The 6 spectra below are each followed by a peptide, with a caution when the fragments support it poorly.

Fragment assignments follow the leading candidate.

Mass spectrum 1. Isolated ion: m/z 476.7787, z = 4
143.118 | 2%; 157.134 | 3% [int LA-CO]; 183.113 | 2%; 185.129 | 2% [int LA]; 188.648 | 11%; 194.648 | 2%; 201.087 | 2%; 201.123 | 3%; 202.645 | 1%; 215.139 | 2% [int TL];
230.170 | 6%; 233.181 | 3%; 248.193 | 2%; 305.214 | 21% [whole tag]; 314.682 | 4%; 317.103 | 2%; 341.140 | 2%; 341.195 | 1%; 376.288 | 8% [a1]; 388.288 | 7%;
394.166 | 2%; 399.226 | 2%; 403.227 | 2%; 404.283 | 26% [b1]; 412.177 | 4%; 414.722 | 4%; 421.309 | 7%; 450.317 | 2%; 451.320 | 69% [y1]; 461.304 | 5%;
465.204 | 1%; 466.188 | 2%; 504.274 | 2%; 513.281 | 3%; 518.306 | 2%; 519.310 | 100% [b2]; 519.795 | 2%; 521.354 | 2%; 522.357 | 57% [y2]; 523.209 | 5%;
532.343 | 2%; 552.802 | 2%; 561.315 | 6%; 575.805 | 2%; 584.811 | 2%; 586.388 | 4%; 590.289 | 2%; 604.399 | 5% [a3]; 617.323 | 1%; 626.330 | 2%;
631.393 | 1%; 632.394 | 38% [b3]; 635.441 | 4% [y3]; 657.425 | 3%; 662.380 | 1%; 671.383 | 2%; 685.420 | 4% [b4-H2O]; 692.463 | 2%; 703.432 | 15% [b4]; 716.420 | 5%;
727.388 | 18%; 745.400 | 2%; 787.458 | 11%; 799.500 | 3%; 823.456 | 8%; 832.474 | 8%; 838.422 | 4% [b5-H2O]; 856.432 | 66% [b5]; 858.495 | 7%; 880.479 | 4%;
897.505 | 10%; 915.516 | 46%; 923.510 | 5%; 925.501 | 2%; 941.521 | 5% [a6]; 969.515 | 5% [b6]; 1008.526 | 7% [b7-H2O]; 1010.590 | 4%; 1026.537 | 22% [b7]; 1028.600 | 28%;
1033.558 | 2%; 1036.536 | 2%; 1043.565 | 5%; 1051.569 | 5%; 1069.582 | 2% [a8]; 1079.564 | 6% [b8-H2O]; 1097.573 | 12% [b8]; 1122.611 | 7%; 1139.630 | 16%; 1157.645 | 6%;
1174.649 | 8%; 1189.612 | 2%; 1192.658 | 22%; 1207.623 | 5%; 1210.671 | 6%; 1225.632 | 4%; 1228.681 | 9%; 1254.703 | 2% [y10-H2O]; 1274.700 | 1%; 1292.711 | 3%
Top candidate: (tmtpro)-VDLAEIGAATLAK(tmtpro) + an aluminium ion in place of three protons (+23.958 Da) (site open)
Confidence: very likely
Protein match: Hemoglobin subunit beta-2-like (LOC103064415, A0A9F2WLS5)

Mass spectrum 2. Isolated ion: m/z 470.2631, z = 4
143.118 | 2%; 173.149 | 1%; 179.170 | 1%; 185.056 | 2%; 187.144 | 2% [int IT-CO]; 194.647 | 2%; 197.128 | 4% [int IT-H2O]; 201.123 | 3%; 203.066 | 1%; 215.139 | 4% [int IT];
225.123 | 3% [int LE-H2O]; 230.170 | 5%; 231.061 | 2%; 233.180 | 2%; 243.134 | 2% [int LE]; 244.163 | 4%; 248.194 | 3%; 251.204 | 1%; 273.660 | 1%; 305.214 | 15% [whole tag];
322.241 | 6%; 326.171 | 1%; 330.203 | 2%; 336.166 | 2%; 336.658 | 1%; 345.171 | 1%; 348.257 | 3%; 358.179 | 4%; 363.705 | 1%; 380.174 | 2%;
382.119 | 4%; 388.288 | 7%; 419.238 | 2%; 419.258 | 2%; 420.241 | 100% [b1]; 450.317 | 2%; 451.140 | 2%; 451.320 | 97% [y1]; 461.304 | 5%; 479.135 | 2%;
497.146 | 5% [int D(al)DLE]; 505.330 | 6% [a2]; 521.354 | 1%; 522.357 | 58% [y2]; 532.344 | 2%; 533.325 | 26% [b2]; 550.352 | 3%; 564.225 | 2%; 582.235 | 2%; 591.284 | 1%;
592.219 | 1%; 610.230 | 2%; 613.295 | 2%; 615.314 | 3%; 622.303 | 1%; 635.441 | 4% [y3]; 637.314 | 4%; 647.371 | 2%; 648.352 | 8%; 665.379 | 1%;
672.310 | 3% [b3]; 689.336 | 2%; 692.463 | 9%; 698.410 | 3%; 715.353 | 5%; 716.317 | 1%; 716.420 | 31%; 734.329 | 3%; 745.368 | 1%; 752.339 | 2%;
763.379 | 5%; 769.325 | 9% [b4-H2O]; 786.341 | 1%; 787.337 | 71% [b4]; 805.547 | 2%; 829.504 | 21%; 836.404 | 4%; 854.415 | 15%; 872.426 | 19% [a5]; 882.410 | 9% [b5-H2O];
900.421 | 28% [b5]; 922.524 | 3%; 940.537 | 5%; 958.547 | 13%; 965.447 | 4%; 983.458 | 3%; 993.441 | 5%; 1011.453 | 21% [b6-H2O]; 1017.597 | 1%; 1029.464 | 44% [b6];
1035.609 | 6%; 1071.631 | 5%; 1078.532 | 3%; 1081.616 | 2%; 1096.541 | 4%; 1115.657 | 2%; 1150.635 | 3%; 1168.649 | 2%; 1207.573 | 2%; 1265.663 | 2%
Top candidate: (tmtpro)-DIDDLEITLAK(tmtpro) and an aluminium ion in place of three protons (+23.958 Da), position not fixed by the fragments
Confidence: toss-up
Competing matches: (tmtpro)-DIDDLELTLAK(tmtpro) with an aluminium ion in place of three protons (+23.958 Da) (unlocalised), toss-up

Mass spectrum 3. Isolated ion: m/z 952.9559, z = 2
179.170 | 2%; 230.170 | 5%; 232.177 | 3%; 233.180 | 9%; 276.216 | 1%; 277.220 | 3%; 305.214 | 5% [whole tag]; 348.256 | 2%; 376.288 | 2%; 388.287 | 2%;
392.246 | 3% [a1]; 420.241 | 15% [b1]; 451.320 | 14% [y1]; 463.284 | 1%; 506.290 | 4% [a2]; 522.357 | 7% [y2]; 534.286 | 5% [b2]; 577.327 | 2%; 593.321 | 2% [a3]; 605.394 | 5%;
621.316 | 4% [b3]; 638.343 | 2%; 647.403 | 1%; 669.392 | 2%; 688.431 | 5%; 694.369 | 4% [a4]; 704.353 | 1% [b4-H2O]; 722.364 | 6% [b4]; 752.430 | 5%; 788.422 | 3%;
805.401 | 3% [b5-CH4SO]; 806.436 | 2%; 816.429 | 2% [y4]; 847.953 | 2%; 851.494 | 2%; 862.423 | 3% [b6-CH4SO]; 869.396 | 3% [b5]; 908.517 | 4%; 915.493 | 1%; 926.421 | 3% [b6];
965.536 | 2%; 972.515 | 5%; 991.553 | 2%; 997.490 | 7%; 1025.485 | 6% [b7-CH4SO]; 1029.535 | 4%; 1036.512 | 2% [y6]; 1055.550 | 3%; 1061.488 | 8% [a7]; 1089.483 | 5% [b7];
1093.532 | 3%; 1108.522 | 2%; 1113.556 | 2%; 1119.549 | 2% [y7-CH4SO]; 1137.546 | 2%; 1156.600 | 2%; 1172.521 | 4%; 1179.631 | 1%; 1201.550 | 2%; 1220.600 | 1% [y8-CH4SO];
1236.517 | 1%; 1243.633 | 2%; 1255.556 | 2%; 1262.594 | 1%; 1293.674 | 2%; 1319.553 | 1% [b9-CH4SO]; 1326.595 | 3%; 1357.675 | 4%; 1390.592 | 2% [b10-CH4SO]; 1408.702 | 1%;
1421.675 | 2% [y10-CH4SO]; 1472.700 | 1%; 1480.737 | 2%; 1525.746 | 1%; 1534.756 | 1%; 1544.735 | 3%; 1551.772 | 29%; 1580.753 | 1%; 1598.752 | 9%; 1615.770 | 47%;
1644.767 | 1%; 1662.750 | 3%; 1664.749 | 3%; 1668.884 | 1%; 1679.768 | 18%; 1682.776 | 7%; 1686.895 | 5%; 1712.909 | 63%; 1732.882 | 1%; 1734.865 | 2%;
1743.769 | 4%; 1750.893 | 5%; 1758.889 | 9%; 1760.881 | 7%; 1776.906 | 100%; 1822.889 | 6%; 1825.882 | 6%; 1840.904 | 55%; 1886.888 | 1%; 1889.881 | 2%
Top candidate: (tmtpro)-DNSTM(ox)GYM(diox)MAK(tmtpro)
Confidence: long shot
Competing matches: (tmtpro)-DNSTM(ox)GYMM(diox)AK(tmtpro), long shot

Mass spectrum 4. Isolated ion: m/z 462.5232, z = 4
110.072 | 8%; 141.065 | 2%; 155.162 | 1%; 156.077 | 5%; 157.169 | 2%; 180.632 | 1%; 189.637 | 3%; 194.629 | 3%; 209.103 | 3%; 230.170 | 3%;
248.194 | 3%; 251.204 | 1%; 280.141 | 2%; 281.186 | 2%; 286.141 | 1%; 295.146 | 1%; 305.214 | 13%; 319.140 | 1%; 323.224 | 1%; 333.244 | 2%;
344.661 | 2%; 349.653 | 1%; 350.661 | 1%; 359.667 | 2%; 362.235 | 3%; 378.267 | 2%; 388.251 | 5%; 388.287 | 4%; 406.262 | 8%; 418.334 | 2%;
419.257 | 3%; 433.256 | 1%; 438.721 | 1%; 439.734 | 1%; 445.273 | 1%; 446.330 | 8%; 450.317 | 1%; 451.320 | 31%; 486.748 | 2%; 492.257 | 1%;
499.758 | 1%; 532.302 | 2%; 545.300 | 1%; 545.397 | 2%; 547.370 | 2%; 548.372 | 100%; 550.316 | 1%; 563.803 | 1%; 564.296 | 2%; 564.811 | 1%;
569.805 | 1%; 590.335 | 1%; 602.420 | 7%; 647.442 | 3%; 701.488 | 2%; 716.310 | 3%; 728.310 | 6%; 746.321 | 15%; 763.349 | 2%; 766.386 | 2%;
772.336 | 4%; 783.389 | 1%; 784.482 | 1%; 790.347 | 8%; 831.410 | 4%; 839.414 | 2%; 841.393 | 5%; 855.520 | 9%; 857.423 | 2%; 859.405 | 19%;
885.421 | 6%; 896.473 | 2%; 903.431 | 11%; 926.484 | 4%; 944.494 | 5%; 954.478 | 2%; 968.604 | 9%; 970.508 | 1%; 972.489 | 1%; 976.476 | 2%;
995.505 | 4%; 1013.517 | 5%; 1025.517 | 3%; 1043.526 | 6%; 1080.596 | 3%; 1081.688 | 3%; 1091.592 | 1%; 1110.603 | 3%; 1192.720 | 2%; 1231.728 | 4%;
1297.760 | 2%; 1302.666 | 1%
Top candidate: no peptide assigned

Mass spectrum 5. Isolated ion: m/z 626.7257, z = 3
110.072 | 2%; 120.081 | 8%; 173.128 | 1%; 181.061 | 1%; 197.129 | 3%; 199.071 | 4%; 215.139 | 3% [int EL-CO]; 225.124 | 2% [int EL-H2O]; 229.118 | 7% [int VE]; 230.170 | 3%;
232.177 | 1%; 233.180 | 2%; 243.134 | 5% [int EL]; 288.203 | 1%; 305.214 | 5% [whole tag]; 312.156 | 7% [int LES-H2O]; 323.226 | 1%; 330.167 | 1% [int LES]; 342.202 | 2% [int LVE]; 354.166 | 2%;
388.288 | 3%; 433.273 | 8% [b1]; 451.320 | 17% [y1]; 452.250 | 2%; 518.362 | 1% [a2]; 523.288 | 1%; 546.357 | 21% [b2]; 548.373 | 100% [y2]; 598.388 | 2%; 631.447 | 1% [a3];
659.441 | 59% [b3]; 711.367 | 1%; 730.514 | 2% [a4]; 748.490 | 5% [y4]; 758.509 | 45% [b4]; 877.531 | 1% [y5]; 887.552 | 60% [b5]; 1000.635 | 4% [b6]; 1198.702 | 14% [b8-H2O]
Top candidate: (tmtpro)-QLLVELESLPK(tmtpro) selected as M+1
Confidence: near certain
Protein match: Coiled-coil domain-containing protein 22 (CCDC22, A0A9F2KUU5); Order not fixed by the main ion series: S8-L9

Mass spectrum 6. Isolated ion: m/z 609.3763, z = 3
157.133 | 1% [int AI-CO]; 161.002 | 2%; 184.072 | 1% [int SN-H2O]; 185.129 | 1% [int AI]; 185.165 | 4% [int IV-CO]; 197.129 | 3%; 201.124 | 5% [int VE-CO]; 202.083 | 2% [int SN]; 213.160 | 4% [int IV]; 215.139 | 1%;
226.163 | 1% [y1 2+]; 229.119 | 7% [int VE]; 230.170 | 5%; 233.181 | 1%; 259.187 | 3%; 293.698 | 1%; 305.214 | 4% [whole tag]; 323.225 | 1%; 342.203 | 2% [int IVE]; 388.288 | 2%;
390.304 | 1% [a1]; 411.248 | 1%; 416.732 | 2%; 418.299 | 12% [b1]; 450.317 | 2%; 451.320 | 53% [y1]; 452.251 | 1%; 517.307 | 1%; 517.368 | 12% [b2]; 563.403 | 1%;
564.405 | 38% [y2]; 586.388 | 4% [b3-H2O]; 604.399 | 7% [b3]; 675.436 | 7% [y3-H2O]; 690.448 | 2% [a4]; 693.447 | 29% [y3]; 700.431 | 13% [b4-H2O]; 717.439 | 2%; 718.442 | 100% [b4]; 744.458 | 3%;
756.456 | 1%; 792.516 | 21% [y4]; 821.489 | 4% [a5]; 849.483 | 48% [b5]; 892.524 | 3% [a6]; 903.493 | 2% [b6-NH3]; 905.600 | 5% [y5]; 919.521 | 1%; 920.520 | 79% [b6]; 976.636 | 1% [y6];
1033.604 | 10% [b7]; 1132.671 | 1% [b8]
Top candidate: (tmtpro)-LVSNMAIVEIK(tmtpro) selected as M+1
Confidence: near certain
Order not fixed by the main ion series: none

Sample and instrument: The biological source of the sample is Python bivittatus. The peptides result from digestion with trypsin. Acquisition was done on Q Exactive HF-X. Charge deconvolution was applied to those fragments whose charge was readable.